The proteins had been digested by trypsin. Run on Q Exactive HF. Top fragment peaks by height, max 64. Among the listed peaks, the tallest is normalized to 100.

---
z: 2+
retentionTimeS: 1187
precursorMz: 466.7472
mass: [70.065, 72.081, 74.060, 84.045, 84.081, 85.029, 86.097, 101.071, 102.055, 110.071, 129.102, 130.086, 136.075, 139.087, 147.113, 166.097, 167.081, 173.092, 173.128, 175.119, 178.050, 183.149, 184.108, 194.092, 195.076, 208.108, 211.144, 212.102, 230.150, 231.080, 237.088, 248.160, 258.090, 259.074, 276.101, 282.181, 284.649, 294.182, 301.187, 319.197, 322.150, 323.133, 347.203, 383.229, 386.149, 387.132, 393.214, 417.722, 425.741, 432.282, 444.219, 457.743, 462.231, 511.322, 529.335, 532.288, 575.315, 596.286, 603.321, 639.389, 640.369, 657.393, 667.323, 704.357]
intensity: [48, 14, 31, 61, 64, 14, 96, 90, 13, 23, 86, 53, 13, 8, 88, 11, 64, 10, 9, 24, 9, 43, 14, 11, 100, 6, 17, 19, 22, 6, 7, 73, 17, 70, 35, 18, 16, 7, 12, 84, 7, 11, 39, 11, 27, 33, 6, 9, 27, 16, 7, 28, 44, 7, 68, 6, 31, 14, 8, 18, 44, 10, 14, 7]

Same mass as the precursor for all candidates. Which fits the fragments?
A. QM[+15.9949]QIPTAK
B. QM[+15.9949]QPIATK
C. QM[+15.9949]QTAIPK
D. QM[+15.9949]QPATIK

B, that is, QM[+15.9949]QPIATK. Counting the matched b and y ions gives 5 for A, 7 for B, 4 for C and 5 for D.

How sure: 0.99
What each peak is: 70.065 = Imm-P, 74.060 = Imm-T, 84.045 = Imm-Q-NH3, 84.081 = Imm-K-NH3, 86.097 = Imm-L/I, 101.071 = a1, 129.102 = y1-H2O, 130.086 = y1-NH3, 147.113 = y1, 173.092 = internal AT, 183.149 = internal PI-CO, 211.144 = internal PI, 212.102 = b2-CH4SO, 230.150 = y2-H2O, 248.160 = y2, 258.090 = b2-H2O, 259.074 = b2-NH3, 276.101 = b2, 282.181 = internal PIA, 301.187 = y3-H2O, 319.197 = y3, 383.229 = internal PIAT, 386.149 = b3-H2O, 387.132 = b3-NH3, 432.282 = y4, 457.743 = precursor-H2O^2+, 511.322 = y5-H2O, 529.335 = y5, 596.286 = b5-H2O, 640.369 = y6-NH3, 657.393 = y6, 667.323 = b6-H2O